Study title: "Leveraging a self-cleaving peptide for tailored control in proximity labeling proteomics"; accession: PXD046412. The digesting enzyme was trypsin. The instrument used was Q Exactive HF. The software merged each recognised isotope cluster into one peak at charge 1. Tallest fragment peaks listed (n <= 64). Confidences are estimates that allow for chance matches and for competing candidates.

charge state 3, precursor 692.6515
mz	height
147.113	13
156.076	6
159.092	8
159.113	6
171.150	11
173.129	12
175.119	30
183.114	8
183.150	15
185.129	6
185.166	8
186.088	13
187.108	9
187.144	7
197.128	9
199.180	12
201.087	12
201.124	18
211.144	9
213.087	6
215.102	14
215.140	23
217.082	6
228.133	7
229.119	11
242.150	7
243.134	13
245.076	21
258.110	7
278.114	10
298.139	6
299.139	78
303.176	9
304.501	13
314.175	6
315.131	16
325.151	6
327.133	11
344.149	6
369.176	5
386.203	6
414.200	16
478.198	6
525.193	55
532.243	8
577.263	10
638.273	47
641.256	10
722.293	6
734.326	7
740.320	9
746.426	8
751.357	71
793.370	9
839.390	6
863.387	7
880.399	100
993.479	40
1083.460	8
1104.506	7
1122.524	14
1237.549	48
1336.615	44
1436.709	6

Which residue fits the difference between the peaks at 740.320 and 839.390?
The gap is 99.070, which matches valine (V), residue mass 99.068.

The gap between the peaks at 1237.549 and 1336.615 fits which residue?
The spacing comes out at 99.066. That corresponds to valine (V), residue mass 99.068.

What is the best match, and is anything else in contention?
{"YYGGAEVVDEIELLC[Cysteinyl]QR": "good"}

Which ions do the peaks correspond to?
175.12 is y1+; 186.09 is int(GGA); 187.11 is int(VD-CO); 201.09 is int(AE); 201.12 is int(EV-CO); 215.10 is int(VD); 215.14 is int(EI-CO); 217.08 is int(DE-CO); 229.12 is int(EV); 243.13 is int(EI); 245.08 is int(DE); 258.11 is int(GAE); 278.11 is int(YGG); 299.14 is a2+; 303.18 is y2+; 315.13 is int(GGAE); 327.13 is b2+; 525.19 is y3+; 638.27 is y4+; 641.26 is b6+; 734.33 is y5-NH3+; 740.32 is b7+; 751.36 is y5+; 839.39 is b8+; 880.40 is y6+; 993.48 is y7+; 1083.46 is b10+; 1104.51 is y8-H2O+; 1122.52 is y8+; 1237.55 is y9+; 1336.62 is y10+

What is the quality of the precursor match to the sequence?
The error is -0.6 ppm, given a calculated m/z of 692.6519.